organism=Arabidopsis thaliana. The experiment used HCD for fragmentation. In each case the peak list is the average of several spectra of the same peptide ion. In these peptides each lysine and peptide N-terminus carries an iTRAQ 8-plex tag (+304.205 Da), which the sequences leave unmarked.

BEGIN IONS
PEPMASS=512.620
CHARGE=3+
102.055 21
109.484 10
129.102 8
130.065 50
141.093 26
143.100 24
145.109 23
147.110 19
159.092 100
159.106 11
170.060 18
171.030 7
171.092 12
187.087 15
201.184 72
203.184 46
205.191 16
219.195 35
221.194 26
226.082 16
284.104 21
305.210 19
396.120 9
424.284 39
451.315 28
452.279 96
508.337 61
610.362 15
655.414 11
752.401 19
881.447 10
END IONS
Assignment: FWNEFGK (confident)
Elemental formula: C60[13C]14H106N16[15N]2O17
Monoisotopic mass: 1534.8394 Da
Intensity explained: 48%
Residues the ladder does not order: W2-N3
Peak labels:
imm W	159.092
b1	452.279
y2	508.337
a1	424.284
y1	451.315
imm E	102.055
tag ion	305.210
b3	752.401
a2	610.362
y3	655.414
b4	881.447